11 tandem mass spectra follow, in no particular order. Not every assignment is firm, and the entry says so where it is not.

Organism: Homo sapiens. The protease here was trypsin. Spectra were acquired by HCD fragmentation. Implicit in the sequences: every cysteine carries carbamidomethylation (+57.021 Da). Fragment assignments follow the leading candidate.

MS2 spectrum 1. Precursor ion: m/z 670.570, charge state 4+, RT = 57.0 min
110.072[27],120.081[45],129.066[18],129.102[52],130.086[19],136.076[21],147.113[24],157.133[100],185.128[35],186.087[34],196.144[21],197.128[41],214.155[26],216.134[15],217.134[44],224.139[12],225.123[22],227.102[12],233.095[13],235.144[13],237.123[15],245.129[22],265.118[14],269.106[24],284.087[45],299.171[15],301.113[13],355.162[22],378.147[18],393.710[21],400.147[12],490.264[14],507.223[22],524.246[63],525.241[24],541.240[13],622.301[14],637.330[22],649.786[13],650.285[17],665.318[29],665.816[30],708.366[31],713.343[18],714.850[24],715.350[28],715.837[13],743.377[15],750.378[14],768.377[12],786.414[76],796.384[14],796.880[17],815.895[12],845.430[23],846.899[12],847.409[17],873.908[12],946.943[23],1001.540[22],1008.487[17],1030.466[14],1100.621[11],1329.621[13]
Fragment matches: 147.113: y1; 786.414: y6; 393.710: y6^2; 1001.540: y8; 750.378: y12^2; 815.895: y13^2; 299.171: b3; 129.102: y1-18; 130.086: y1-17; 224.139: b2-18; 225.123: b2-17; 524.246: b5-18; 1030.466: b9-18; 649.786: b11-18^2; 214.155: a2; 665.816: parent-18^4; 301.113: internal-GQD; 355.162: internal-PEQ; 400.147: internal-MHM; 507.223: internal-DPFF; 541.240: internal-PEQW; 110.072: imm(H); 120.081: imm(F); 650.285: b11-18^2 isotope
Shortlist:
#1 QLGQDPFFDMHMMVSKPEQWVK with an M+1 precursor - fairly confident, 90%
Chemical formula: C121H180N30O33S3; Cleavages seen: 6 of 21; Observed mass: 2678.251 Da (M+1 peak)

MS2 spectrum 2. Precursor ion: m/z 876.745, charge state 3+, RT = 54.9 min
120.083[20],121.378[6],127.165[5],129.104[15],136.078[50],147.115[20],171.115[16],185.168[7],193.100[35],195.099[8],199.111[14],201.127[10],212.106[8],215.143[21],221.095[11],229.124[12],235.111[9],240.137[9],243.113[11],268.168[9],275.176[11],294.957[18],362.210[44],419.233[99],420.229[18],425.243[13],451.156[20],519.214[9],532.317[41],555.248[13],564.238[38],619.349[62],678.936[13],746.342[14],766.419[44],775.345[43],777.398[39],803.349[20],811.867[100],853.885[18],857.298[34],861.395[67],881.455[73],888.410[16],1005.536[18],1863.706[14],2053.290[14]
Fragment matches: 147.115: y1; 275.176: y2; 362.210: y3; 419.233: y4; 532.317: y5; 619.349: y6; 766.419: y7; 881.455: y8; 221.095: b2; 451.156: b4; 564.238: b5; 129.104: y1-18; 193.100: a2; 120.083: imm(F); 136.078: imm(Y)
Shortlist:
#1 GYDDLQTIVPTCQQQDFSIGSQK - fairly confident, 90%
Chemical formula: C112H174N30O41S; Cleavages seen: 11 of 22; Observed mass: 2627.213 Da

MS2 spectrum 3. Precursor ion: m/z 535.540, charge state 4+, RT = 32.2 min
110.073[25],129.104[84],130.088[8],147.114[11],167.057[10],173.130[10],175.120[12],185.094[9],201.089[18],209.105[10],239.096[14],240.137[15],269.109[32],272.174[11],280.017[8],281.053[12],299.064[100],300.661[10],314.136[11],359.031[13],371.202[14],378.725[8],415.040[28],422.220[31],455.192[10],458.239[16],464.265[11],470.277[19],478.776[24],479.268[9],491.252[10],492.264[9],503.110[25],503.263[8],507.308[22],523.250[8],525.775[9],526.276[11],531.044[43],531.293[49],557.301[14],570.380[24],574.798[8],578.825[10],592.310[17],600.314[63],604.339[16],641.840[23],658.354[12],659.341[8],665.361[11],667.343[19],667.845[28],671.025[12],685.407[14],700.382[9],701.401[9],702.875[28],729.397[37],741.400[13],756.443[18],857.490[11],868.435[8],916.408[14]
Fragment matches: 147.114: y1; 604.339: y5; 741.400: y6; 371.202: y6^2; 492.264: y8^2; 592.310: y10^2; 641.840: y11^2; 470.277: b4; 557.301: b5; 658.354: b6; 729.397: b7; 857.490: b8; 478.776: b9^2; 578.825: b11^2; 129.104: y1-18; 130.088: y1-17; 701.401: a7; 531.044: parent-18^4; 531.293: parent-17^4; 458.239: internal-RVDS; 110.073: imm(H)
Shortlist:
#1 VRVDSTAKVAEIEHAEKEK - fairly confident, 90%
Chemical formula: C91H155N27O32; Cleavages seen: 10 of 18; Observed mass: 2138.131 Da

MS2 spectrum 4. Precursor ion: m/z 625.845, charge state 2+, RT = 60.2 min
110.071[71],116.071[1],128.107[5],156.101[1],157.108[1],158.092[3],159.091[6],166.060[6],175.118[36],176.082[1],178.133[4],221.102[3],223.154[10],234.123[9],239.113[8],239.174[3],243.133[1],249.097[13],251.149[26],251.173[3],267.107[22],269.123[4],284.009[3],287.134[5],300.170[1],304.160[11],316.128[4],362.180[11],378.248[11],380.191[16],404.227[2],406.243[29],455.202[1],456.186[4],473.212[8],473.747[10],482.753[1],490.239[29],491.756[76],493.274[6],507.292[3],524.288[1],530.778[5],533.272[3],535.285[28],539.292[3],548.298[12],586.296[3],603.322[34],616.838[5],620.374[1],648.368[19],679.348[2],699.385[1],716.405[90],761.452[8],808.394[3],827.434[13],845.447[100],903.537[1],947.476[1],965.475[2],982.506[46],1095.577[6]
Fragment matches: 175.118: y1; 304.160: y2; 490.239: y3; 603.322: y4; 716.405: y5; 845.447: y6; 982.506: y7; 491.756: y7^2; 548.298: y8^2; 156.101: b1; 406.243: b3; 535.285: b4; 648.368: b5; 761.452: b6; 157.108: y1-18; 158.092: y1-17; 287.134: y2-17; 473.212: y3-17; 586.296: y4-17; 699.385: y5-17; 827.434: y6-18; 965.475: y7-17; 482.753: y7-18^2; 539.292: y8-18^2; 251.173: b2-18; 128.107: a1; 378.248: a3; 507.292: a4; 620.374: a5; 616.838: parent-18^2; 223.154: internal-LH-28; 239.113: internal-HE-28; 243.133: internal-EL; 249.097: internal-HE-18; 251.149: internal-LH; 267.107: internal-HE; 300.170: internal-LW; 316.128: internal-WE; 362.180: internal-LHE-18; 380.191: internal-LHE; 493.274: internal-LHEL; 110.071: imm(H); 159.091: imm(W)
Shortlist:
#1 [+42.0106]-LLHELLWER - confident, 99%
Chemical formula: C59H91N15O15; Cleavages seen: 8 of 8; Observed mass: 1249.675 Da

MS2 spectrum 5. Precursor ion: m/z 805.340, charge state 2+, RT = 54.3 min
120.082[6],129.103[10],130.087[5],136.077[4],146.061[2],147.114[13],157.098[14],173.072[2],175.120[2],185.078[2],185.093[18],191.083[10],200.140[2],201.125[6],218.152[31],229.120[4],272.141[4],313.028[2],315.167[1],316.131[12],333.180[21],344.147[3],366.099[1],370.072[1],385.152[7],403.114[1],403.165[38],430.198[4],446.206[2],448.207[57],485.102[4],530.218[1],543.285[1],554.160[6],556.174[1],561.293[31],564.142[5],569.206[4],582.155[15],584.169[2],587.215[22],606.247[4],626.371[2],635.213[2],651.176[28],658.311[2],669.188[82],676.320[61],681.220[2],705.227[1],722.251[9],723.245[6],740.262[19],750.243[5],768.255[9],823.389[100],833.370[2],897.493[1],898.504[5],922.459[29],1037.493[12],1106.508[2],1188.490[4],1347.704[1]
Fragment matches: 147.114: y1; 218.152: y2; 333.180: y3; 448.207: y4; 561.293: y5; 676.320: y6; 823.389: y7; 922.459: y8; 1037.493: y9; 129.103: y1-18; 130.087: y1-17; 200.140: y2-18; 201.125: y2-17; 315.167: y3-18; 430.198: y4-18; 543.285: y5-18; 658.311: y6-18; 229.120: internal-DI; 344.147: internal-DID; 120.082: imm(F)
Shortlist:
#1 [+42.0106]-SPWCDVFDIDDAK - fairly confident, 85%
Chemical formula: C71H100N16O25S; Cleavages seen: 9 of 12; Observed mass: 1608.665 Da

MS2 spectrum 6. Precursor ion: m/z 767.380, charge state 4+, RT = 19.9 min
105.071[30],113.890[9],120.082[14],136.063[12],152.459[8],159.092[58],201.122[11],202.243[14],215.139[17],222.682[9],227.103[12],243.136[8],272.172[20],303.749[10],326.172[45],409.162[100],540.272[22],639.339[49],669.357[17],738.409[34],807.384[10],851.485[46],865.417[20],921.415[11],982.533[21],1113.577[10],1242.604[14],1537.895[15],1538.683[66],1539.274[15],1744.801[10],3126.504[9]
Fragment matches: 272.172: y2; 540.272: y4; 639.339: y5; 738.409: y6; 851.485: y7; 982.533: y8; 1113.577: y9; 1242.604: y10; 807.384: y13^2; 243.136: b2; 669.357: b6; 326.172: b3-18; 215.139: a2; 227.103: internal-PE; 159.092: imm(W)
Shortlist:
#1 ELTPEVLQEWLDELEEMMLVVHMPR - fairly confident, 90%
Chemical formula: C136H216N32O42S3; Cleavages seen: 11 of 24; Observed mass: 3065.491 Da

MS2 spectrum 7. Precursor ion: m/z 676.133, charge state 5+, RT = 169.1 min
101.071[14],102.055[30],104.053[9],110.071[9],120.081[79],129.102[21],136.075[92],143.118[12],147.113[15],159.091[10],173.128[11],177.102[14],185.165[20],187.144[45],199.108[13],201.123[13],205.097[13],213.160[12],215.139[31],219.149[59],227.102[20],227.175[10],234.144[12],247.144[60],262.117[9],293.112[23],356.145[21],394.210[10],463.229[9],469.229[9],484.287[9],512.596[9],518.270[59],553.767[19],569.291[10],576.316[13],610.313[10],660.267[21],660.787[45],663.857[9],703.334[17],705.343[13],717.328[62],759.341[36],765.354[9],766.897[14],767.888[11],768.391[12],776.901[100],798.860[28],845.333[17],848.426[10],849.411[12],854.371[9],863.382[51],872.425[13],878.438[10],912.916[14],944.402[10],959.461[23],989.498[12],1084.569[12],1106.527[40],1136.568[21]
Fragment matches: 147.113: y1; 234.144: y2; 484.287: y4; 1084.569: y10; 663.857: y12^2; 776.901: y14^2; 518.270: y14^3; 845.333: b7; 660.787: b12^2; 717.328: b13^2; 798.860: b14^2; 863.382: b15^2; 912.916: b16^2; 129.102: y1-18; 767.888: y14-18^2; 768.391: y14-17^2; 854.371: b15-18^2; 173.128: internal-LS-28; 177.102: internal-GF-28; 187.144: internal-TI-28; 199.108: internal-PE-28; 201.123: internal-LS; 205.097: internal-GF; 215.139: internal-TI; 227.102: internal-PE; 262.117: internal-GFG; 293.112: internal-YE; 356.145: internal-PEE; 469.229: internal-PEEL; 101.071: imm(Q); 102.055: imm(E); 104.053: imm(M); 110.071: imm(H); 120.081: imm(F); 136.075: imm(Y)
Shortlist:
#1 KM[+15.9949]GEDMHTIGFGIYEVPEELSGQTNIHLSK - tentative, 45%
#2 KMGEDM[+15.9949]HTIGFGIYEVPEELSGQTNIHLSK - tentative, 40%
Observed mass: 3375.629 Da

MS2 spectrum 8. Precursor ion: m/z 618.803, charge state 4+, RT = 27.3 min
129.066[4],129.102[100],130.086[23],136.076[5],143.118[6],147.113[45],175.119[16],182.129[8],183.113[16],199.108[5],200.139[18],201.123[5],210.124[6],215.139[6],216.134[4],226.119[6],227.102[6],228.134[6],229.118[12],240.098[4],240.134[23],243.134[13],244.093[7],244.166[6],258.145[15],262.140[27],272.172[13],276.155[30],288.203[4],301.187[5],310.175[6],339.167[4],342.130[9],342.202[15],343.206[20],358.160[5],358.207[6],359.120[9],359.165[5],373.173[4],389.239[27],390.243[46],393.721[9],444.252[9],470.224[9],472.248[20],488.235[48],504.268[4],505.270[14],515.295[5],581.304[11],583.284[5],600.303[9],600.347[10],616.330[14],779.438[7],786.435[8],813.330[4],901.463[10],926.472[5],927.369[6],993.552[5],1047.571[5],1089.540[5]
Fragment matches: 147.113: y1; 262.140: y2; 488.235: y4; 616.330: y5; 786.435: y7; 393.721: y7^2; 901.463: y8; 228.134: b2; 129.102: y1-18; 130.086: y1-17; 373.173: y3-18; 470.224: y4-18; 210.124: b2-18; 339.167: b3-18; 581.304: b5-18; 927.369: b8-17; 200.139: a2; 342.130: internal-PED; 359.120: internal-DDQ
Shortlist:
#1 QVEKNDDDQKIEQDGIKPEDK with an M+1 precursor - fairly confident, 90%
Chemical formula: C102H167N29O42; Cleavages seen: 7 of 20; Observed mass: 2471.183 Da (M+1 peak)

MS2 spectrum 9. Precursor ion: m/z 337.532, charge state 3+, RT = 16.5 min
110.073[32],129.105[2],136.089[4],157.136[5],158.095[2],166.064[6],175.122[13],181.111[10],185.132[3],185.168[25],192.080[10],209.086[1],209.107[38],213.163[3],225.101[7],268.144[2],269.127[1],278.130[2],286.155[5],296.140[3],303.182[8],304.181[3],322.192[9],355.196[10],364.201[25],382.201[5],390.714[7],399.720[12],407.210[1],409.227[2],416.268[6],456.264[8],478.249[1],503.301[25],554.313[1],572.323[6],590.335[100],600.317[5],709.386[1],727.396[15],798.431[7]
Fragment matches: 175.122: y1; 303.182: y2; 416.268: y3; 503.301: y4; 590.335: y5; 727.396: y6; 364.201: y6^2; 798.431: y7; 399.720: y7^2; 456.264: y8^2; 213.163: b2; 158.095: y1-17; 286.155: y2-17; 572.323: y5-18; 709.386: y6-18; 355.196: y6-18^2; 390.714: y7-18^2; 185.168: a2; 157.136: internal-IA-28; 181.111: internal-AH-28; 185.132: internal-IA; 209.107: internal-AH; 225.101: internal-HS; 278.130: internal-AHS-18; 296.140: internal-AHS; 322.192: internal-IAH; 409.227: internal-IAHS; 110.073: imm(H)
Shortlist:
#1 VIAHSSIQR - confident, 99%
Chemical formula: C43H75N15O13; Cleavages seen: 8 of 8; Observed mass: 1009.574 Da

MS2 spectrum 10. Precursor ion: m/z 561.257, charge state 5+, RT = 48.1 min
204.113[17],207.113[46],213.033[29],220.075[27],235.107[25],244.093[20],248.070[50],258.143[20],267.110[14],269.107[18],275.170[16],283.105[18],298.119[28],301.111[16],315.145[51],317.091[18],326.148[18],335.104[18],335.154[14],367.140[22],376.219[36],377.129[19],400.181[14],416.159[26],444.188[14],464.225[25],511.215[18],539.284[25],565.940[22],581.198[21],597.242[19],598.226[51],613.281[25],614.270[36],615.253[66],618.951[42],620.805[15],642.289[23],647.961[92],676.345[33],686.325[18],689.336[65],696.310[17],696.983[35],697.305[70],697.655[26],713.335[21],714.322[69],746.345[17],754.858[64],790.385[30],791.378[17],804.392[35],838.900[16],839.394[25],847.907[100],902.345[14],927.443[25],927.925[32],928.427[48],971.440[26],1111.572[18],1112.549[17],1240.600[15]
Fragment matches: 275.170: y2; 376.219: y3; 539.284: y4; 676.345: y5; 790.385: y6; 927.443: y7; 464.225: y7^2; 1111.572: y9; 1240.600: y10; 620.805: y10^2; 689.336: y11^2; 754.858: y12^2; 804.392: y13^2; 847.907: y14^2; 927.925: y15^2; 618.951: y15^3; 971.440: y16^2; 647.961: y16^3; 696.983: y17^3; 315.145: b2; 444.188: b3; 615.253: b5; 714.322: b6; 258.143: y2-17; 746.345: y12-17^2; 838.900: y14-18^2; 839.394: y14-17^2; 298.119: b2-17; 597.242: b5-18; 598.226: b5-17; 696.310: b6-18; 686.325: a6; 207.113: internal-FS-28; 220.075: internal-SC-28; 235.107: internal-FS; 248.070: internal-SC; 267.110: internal-HE; 269.107: internal-MH; 317.091: internal-SCS-18; 335.104: internal-SCS; 400.181: internal-EGNV; 928.427: y15^2 isotope
Shortlist:
#1 WQEGNVFSCSVMHEALHNHYTQK - leaning, 75%
#2 WQQ[+0.9840]GNVFSCSVMHEALHNHYTQK - doubtful, 10%
Observed mass: 2801.249 Da

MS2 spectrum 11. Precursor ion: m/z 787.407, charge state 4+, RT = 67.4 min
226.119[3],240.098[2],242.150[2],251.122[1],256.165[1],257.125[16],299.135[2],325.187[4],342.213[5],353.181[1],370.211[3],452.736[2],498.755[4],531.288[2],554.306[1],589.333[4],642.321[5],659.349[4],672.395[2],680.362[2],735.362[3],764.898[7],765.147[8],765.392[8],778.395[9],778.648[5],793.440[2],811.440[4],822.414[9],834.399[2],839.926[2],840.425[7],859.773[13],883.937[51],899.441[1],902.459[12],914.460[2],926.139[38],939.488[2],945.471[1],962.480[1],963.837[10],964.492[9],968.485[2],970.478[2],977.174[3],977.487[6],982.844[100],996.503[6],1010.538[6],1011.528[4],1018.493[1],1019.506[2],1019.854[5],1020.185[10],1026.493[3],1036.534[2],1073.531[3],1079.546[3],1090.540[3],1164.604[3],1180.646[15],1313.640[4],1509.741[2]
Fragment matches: 531.288: y4; 659.349: y5; 822.414: y6; 1036.534: y8; 1164.604: y9; 1509.741: y12; 883.937: y14^2; 1026.493: y17^2; 1090.540: y19^2; 859.773: y23^3; 902.459: y24^3; 926.139: y25^3; 963.837: y26^3; 982.844: y27^3; 257.125: b3; 370.211: b4; 642.321: y5-17; 1019.506: y8-17; 240.098: b3-17; 353.181: b4-17; 342.213: a4; 242.150: internal-GIA
Shortlist:
#1 AQGIAQGAIRGAVADTRDTEQTLYQVQER with an M+1 precursor - fairly confident, 90%
Chemical formula: C131H217N43O47; Cleavages seen: 14 of 28; Observed mass: 3145.599 Da (M+1 peak)